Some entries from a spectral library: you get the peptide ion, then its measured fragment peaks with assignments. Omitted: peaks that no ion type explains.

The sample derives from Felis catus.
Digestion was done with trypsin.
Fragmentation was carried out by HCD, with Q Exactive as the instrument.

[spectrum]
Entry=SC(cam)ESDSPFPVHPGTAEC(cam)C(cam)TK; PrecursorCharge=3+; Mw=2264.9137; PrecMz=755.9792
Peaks
102.055  17 <imm. E>
110.072  34 <imm. H>
120.081  8 <imm. F>
129.102  7 <y1-H2O>
130.086  4 <y1-NH3>
133.043  7 <imm. C(cam)>
147.113  8 <y1>
185.092  4 <internal SP>
203.066  5 <internal SD>
217.134  15 <internal PF-CO>
220.075  29 <a2>
235.119  5 <internal HP>
245.129  15 <internal PF>
248.070  99 <b2>
248.160  9 <y2>
262.085  6 <internal C(cam)T>
290.078  12 <internal C(cam)E>
314.149  2 <internal SPF-H2O>
332.109  3 <internal ESD>
332.161  4 <internal SPF>
334.187  23 <internal PVH>
342.181  4 <internal PFP>
359.102  4 <b3-H2O>
377.112  32 <b3>
408.191  7 <y3>
441.249  6 <internal PFPV>
446.134  5 <b4-H2O>
464.144  6 <b4>
492.139  4 <internal C(cam)ESD>
512.216  12 <y9++>
561.157  6 <b5-H2O>
568.222  11 <y4>
571.738  11 <y10-H2O++>
578.308  12 <internal PFPVH>
579.169  6 <b5>
580.744  13 <y10++>
648.195  3 <b6-H2O>
666.202  3 <b6>
669.804  5 <y12-H2O++>
678.805  64 <y12++>
697.267  4 <y5>
752.337  13 <y13++>
768.299  5 <y6>
800.866  40 <y14++>
835.372  6 <y15-H2O++>
844.381  44 <y15++>
869.354  2 <y7>
892.889  4 <y16-H2O++>
901.893  11 <y16++>
902.396  15 <y16++ 13C>
926.375  12 <y8>
936.401  4 <y17-H2O++>
936.899  7 <y17-NH3++>
945.410  34 <y17++>
1000.928  15 <y18-H2O++>
1005.411  4 <y9-H2O>
1009.934  28 <y18++>
1023.424  100 <y9>
1142.467  3 <y10-H2O>
1160.483  18 <y10>
1356.603  22 <y12>
ID confidence: secure, 99%

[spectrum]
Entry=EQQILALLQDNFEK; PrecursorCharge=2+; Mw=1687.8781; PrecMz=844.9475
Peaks
101.071  27 <imm. Q>
102.055  10 <a1>
120.081  18 <imm. F>
129.102  7 <y1-H2O>
130.086  6 <y1-NH3>
147.113  8 <y1>
157.134  3 <internal LA-CO>
185.128  2 <internal LA>
214.155  12 <internal QI-CO>
240.098  56 <b2-H2O>
241.081  7 <b2-NH3>
242.150  14 <internal QI>
257.124  14 <internal QQ>
258.108  25 <b2>
258.146  3 <y2-H2O>
276.155  7 <y2>
298.213  3 <internal ILA>
355.235  4 <internal QIL>
357.177  2 <internal LQD>
368.157  100 <b3-H2O>
386.167  37 <b3>
423.224  6 <y3>
426.270  3 <internal QILA>
481.241  30 <b4-H2O>
499.251  14 <b4>
537.263  17 <y4>
594.327  11 <b5-H2O>
612.336  3 <b5>
635.263  3 <y5-NH3>
652.294  20 <y5>
665.361  9 <b6-H2O>
683.369  9 <b6>
707.397  3 <y12-H2O++>
762.338  3 <y6-H2O>
763.324  13 <y6-NH3>
780.352  20 <y6>
893.435  37 <y7>
1006.519  33 <y8>
1077.558  50 <y9>
1190.643  50 <y10>
ID confidence: secure, 99%

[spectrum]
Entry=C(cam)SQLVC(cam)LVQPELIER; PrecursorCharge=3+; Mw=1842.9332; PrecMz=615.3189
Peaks
101.071  15 <imm. Q>
102.055  3 <imm. E>
133.043  21 <a1>
175.119  18 <y1>
185.165  6 <internal LV-CO>
199.107  6 <internal PE-CO>
199.181  2 <internal LI-CO>
209.092  2 <internal PE-H2O>
213.159  4 <internal LV>
227.103  9 <internal PE>
227.175  2 <internal LI>
228.134  10 <internal VQ>
242.150  4 <internal QL>
243.134  2 <internal EL>
246.127  7 <internal C(cam)L-CO>
248.070  1 <b2>
260.106  3 <internal VC(cam)>
274.122  9 <internal C(cam)L>
287.134  1 <y2-NH3>
304.163  7 <y2>
340.187  6 <internal PEL>
341.219  4 <internal QLV>
358.118  4 <b3-H2O>
373.190  9 <internal LVC(cam)>
376.128  12 <b3>
378.716  17 <y6++>
417.245  9 <y3>
428.251  3 <internal SQLV>
433.741  13 <y7-H2O++>
453.273  1 <internal PELI>
461.216  2 <a4>
471.200  1 <b4-H2O>
472.186  1 <b4-NH3>
486.276  1 <internal LVC(cam)L>
489.213  17 <b4>
530.330  18 <y4>
560.287  1 <a5>
570.267  3 <b5-H2O>
571.259  3 <b5-NH3>
588.281  18 <b5>
641.365  1 <y5-H2O>
659.377  9 <y5>
730.298  2 <b6-H2O>
731.286  3 <b6-NH3>
739.397  3 <y6-NH3>
748.312  15 <b6>
756.424  100 <y6>
833.400  1 <a7>
843.381  2 <b7-H2O>
844.372  2 <b7-NH3>
861.394  10 <b7>
866.472  6 <y7-H2O>
867.459  17 <y7-NH3>
884.483  31 <y7>
983.552  10 <y8>
ID confidence: secure, 99%